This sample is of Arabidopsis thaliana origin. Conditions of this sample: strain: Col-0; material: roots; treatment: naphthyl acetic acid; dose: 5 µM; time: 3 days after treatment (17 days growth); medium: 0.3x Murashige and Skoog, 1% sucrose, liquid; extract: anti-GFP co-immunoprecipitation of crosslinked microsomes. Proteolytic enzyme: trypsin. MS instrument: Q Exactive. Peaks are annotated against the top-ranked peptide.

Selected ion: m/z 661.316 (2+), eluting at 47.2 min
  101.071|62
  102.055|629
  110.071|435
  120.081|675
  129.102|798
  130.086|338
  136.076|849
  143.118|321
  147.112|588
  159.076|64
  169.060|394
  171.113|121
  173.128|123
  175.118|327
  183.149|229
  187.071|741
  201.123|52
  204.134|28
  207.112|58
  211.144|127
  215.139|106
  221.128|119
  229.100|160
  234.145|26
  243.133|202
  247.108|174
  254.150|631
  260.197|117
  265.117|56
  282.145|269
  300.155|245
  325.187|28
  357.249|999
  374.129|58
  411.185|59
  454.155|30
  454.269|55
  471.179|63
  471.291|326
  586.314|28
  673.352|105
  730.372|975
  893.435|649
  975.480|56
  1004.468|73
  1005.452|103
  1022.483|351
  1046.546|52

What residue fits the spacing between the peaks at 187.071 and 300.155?
The two peaks differ by 113.084; this matches leucine or isoleucine (L/I), residue mass 113.084.

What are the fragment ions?
a1+ = 102.06; y1-H2O+ = 129.10; y1-NH3+ = 130.09; imm Y = 136.08; GI-CO internal = 143.12; y1+ = 147.11; a2+ = 159.08; b2-H2O+ = 169.06; GI internal = 171.11; PL-CO internal = 183.15; b2+ = 187.07; PL internal = 211.14; IE-CO internal = 215.14; IE internal = 243.13; y2+ = 260.20; b3-H2O+ = 282.15; b3+ = 300.16; NPL internal = 325.19; y3+ = 357.25; GSDN internal = 374.13; b4-H2O+ = 411.19; y4-NH3+ = 454.27; y4+ = 471.29; y5+ = 586.31; y6+ = 673.35; y7+ = 730.37; y8+ = 893.44; y9-H2O+ = 1004.47; y9-NH3+ = 1005.45; y9+ = 1022.48

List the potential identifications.
EGIEYGSDNPLK [secure]

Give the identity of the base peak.
The m/z 357.249 peak is y3+, meaning the last 3 residues (PLK), charge 1+.